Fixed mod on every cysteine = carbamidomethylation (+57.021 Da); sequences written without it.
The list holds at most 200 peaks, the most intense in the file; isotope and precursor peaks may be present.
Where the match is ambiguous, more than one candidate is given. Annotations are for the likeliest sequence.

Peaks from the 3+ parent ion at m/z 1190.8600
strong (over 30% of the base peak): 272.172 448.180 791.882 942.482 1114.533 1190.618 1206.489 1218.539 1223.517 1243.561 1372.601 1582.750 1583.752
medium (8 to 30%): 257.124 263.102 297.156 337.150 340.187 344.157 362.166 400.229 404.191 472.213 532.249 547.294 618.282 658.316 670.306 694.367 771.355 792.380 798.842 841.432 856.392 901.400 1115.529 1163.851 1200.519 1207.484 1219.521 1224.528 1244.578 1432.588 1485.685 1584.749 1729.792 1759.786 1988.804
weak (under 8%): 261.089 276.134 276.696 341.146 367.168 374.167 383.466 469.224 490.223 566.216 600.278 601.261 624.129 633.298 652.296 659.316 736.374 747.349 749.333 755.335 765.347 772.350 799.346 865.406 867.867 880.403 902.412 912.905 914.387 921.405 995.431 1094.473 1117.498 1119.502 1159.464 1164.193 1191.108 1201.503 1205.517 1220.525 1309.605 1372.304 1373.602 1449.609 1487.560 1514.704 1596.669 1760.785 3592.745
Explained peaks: 1582.750 [y13], 1583.752 [y13 13C], 1223.517 [b11], 272.172 [y2], 1114.533 [y9], 1243.561 [y10], 791.882 [y13++], 1206.489 [b11-NH3], 1372.601 [y11], 942.482 [y7], 792.380 [y13++ 13C], 1224.528 [b11 13C], 694.367 [y5], 547.294 [y4], 841.432 [y6], 1432.588 [b13-NH3], 1584.749 [y13 13C2], 1207.484 [b11-NH3 13C], 1988.804 [b18], 798.842 [b14++], 1115.529 [y9 13C], 400.229 [y3], 1485.685 [y12], 340.187 [internal PLE], 856.392 [y14-H2O++], 1729.792 [y14], 1205.517 [b11-H2O], 276.134 [internal FQ], 799.346 [b14++ 13C], 1117.498 [y19-NH3++], 1449.609 [b13], 1373.602 [y11 13C], 921.405 [b17++], 1094.473 [b10], 1596.669 [b14], 374.167 [internal PEF], 865.406 [y14++]
Sequence: QIAHLGDDDEEPEFSSAM[+15.9949]PLEEGDTFFFQPR [high, 99%]
Chemical formula: C157H224N38O56S; Calculated mass: 3569.5569 Da; Precursor mass error: +0.4 ppm; Bonds covered: 16 of 30; Source protein: Splicing factor 3B subunit 3 (SF3B3, Q15393); Taxon: Homo sapiens; Precursor neutral mass: 3569.558 Da; Order not fixed by the main ion series: Q1-E10, P12-E13, S15-A17, G23-D24, P30-R31

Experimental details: The sample under study is from Homo sapiens. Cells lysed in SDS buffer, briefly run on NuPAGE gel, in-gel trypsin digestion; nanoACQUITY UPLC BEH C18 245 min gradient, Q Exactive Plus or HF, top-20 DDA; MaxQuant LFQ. Sample conditions: material: cultured cells; medium: RPMI 1640 with 10% fetal calf serum. These are HCD spectra.